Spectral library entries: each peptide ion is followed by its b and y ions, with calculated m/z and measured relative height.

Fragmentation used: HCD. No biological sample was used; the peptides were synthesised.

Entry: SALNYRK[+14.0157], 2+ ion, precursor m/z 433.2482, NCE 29
159.076  44 <b2>, 161.128  21 <y1>
272.160  5 <b3>, 297.672  17 <y4^2>
354.214  100 <y5^2>, 389.732  55 <y6^2>
480.293  21 <y3>, 594.336  94 <y4>
705.368  18 <b6>, 707.420  99 <y5>
778.457  7 <y6>

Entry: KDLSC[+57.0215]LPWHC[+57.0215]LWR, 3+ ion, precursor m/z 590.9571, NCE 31
175.119  24 <y1>, 244.129  16 <b2>
357.213  8 <b3>, 361.198  9 <y2>
386.190  36 <y5^2>, 474.282  13 <y3>
479.229  4 <y6^2>, 527.756  64 <y7^2>
569.279  7 <b9^2>, 584.298  15 <y8^2>
604.276  17 <b5>, 634.313  69 <y4>
664.313  11 <y9^2>, 707.829  41 <y10^2>
717.360  26 <b6>, 764.371  45 <y11^2>
771.372  60 <y5>, 814.413  6 <b7>
821.885  75 <y12^2>, 957.451  21 <y6>
1000.492  11 <b8>, 1054.504  100 <y7>
1167.588  7 <y8>

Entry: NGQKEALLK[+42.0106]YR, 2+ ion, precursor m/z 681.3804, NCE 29
172.072  3 <b2>, 175.119  18 <y1>
300.130  27 <b3>, 338.182  13 <y2>
508.288  23 <y3>, 531.819  20 <y8^2>
557.268  6 <b5>, 621.372  25 <y4>
624.359  27 <y10^2>, 628.305  7 <b6>
734.456  26 <y5>, 741.389  5 <b7>
805.493  51 <y6>, 854.473  6 <b8>
934.536  100 <y7>, 1062.631  45 <y8>